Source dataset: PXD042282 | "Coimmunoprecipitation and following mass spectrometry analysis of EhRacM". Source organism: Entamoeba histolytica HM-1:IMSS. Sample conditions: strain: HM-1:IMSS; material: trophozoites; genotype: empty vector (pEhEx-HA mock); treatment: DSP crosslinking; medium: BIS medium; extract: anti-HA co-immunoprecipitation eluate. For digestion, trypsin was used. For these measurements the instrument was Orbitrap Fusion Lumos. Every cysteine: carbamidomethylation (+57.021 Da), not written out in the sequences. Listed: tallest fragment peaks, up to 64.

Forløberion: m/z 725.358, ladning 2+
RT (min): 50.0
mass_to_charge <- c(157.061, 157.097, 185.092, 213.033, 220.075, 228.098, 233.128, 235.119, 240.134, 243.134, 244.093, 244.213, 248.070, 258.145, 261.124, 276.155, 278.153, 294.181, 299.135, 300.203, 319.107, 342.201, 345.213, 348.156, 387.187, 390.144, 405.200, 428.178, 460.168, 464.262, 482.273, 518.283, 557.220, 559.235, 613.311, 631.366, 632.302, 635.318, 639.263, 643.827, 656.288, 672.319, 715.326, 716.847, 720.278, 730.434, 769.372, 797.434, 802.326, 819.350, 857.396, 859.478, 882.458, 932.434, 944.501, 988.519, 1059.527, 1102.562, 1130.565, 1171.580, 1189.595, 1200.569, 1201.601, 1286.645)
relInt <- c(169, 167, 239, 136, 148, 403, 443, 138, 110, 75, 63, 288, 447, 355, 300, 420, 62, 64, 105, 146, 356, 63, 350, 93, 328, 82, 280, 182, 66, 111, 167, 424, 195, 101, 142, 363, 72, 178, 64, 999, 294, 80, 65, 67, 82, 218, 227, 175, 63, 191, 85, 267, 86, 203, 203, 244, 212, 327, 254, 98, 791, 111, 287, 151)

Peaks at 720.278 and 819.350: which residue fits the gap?
gap=99.072; residue=valine (V); residue mass=99.068

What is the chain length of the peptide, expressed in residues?
The peptide has 12 residues.

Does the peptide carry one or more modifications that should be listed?
No.

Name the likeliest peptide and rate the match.
#1 YPSNEEVIIEEK [near certain]

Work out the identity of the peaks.
int PS-CO 157.097 | int PS 185.092 | a2 233.128 | int IE 243.134 | int NE 244.093 | y2-H2O 258.145 | b2 261.124 | y2 276.155 | int PSN 299.135 | int EVI 342.201 | b3 348.156 | y3-H2O 387.187 | y3 405.200 | int PSNE 428.178 | int SNEE 460.168 | y4 518.283 | int PSNEE 557.220 | y5 631.366 | y11-NH3++ 635.318 | y11++ 643.827 | int PSNEEV 656.288 | parent-NH3++ 716.847 | b6 720.278 | y6 730.434 | b7-NH3 802.326 | b7 819.350 | y7 859.478 | b8 932.434 | y8 988.519 | y9 1102.562 | y10-H2O 1171.580 | y10 1189.595 | y11 1286.645

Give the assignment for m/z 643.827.
The signal at m/z 643.827 corresponds to y11++, namely the last 11 residues (PSNEEVIIEEK), charge 2+.